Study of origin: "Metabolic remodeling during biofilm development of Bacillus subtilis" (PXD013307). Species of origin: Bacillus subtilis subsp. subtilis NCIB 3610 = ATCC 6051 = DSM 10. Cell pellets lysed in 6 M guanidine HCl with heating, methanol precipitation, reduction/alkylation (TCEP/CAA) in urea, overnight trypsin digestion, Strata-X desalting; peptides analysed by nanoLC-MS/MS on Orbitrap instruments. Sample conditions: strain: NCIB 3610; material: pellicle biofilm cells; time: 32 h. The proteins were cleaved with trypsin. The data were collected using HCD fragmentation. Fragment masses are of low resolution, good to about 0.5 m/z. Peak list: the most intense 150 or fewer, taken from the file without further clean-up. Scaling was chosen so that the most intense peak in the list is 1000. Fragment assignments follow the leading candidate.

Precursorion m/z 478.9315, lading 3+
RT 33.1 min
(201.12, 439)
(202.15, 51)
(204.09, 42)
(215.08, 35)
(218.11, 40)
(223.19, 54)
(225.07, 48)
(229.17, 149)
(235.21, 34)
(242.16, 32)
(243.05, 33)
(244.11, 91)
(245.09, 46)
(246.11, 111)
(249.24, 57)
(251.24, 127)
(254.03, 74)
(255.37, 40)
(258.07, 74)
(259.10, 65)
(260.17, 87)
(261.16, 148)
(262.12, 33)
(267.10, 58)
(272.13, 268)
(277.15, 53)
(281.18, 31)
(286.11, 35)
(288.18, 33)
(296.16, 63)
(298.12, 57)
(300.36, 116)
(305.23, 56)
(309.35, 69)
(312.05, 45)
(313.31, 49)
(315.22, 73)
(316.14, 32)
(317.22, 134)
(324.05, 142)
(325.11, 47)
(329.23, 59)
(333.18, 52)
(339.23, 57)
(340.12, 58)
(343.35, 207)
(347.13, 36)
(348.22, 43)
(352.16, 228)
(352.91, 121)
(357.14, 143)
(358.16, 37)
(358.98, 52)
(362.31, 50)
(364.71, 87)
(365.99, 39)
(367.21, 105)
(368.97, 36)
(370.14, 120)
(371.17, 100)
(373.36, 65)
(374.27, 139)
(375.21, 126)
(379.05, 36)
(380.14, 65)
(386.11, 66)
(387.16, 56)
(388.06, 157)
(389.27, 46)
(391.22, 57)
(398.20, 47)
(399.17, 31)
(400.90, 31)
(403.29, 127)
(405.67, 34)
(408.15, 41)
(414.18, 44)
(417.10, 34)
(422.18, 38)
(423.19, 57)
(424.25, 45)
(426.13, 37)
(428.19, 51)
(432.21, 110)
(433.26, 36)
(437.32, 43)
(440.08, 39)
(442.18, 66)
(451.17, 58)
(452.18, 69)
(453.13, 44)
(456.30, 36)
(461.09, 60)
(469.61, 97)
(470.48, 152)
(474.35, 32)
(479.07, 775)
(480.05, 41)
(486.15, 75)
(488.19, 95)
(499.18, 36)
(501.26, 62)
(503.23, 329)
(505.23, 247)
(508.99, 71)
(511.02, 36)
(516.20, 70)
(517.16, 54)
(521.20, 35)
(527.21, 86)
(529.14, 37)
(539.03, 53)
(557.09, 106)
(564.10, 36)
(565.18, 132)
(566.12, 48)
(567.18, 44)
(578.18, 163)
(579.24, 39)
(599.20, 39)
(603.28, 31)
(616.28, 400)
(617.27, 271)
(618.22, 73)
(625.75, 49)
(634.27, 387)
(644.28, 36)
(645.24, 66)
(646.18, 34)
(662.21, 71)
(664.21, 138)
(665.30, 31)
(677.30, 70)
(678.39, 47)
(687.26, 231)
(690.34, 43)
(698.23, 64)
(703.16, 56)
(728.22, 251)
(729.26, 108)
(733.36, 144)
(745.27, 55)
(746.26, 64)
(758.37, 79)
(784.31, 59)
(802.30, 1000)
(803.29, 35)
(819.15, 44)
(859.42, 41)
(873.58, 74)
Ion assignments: 201.12: b2 | 388.06: b8++ | 488.19: b5 | 616.28: b6 | 687.26: b7
Top hit: SLGETKASVTGEKK
Chance of being right: 0.70
Next best: ANM[+15.9949]TKPVVGFIGGK (prob. 0.15)
The fragments do not clearly separate these candidates.